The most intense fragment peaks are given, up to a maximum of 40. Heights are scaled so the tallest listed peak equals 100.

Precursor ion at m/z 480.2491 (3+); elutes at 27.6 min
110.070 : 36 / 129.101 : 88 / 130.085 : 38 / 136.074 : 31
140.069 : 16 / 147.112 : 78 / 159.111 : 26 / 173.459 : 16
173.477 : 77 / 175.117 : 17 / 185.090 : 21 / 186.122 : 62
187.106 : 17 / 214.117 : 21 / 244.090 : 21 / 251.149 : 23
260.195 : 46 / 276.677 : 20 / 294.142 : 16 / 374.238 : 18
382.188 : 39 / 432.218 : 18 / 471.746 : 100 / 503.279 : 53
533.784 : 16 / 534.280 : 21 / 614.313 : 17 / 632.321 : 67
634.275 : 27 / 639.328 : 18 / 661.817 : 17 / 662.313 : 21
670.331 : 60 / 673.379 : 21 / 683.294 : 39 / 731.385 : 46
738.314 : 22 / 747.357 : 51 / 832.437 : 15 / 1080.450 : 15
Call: VSADHQQAVENLK (99%)
Elemental formula: C60H99N19O22; Monoisotopic mass: 1437.7212 Da; Precursor error: +3.0 ppm; Matched intensity: 39%; Bond coverage: 8 of 12
Identified fragments:
y1 +K	147.112
y2 +L	260.195
y3 +N	374.238
y4 +E	503.279
y6 +AV	673.379
y9²⁺ +HQQ	533.784
y12²⁺ +SAD	670.331
b2 +VS	187.106
y1-H2O	129.101
y1-NH3	130.085
y12-NH3²⁺	661.817
a2	159.111
imm. H	110.070
y12-NH3²⁺ iso1	662.313

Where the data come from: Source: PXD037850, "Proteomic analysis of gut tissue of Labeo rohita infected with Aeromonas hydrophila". Source organism: Labeo rohita. The peptides result from digestion with trypsin. MS2 spectra: HCD, acquired on Orbitrap Fusion.